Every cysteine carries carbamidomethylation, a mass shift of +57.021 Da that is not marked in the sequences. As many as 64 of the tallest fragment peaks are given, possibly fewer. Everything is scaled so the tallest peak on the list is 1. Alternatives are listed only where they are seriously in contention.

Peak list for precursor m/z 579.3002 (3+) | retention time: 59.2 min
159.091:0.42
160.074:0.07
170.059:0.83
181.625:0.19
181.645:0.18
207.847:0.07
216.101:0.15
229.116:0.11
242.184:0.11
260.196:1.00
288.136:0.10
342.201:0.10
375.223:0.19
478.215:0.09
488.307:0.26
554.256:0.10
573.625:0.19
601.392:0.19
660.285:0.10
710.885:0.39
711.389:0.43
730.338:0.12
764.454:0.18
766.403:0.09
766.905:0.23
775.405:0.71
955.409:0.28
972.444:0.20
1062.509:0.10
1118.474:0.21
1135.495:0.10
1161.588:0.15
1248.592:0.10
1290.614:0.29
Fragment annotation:
y2 +LK 260.196
y3 +D 375.223
y4 +L 488.307
y5 +L 601.392
y6 +Y 764.454
y11^2 710.885
y12^2 +E 775.405
b7 972.444
b8 +Y 1135.495
b9 +L 1248.592
y2-H2O 242.184
y12-H2O^2 766.403
b7-NH3 955.409
b7-NH3^2 478.215
b8-NH3 1118.474
b11-NH3^2 730.338
a2 288.136
precursor-NH3^3 573.625
internal LD 229.116
internal LLD 342.201
W immonium 159.091
y11^2 isotope 711.389
Likeliest peptide: WEERLEEYLLDLK (99%)
Formula: C80H122N18O25
Error: -2.3 ppm
Explained intensity: 69%
Bond coverage: 7 of 12
Source protein: NPC intracellular sterol transporter 1-related protein 1 (NCR1, Q12200)
Location: 521-533
Species: Saccharomyces cerevisiae
Precursor neutral mass: 1734.879 Da

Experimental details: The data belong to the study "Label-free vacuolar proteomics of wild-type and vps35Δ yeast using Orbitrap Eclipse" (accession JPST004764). This one is from Saccharomyces cerevisiae. Conditions of this sample: strain: BY4741; material: isolated vacuoles; genotype: vps35 deletion; time: stationary phase. Proteolytic enzyme: trypsin. Spectra were acquired by HCD fragmentation; the instrument was Orbitrap Eclipse.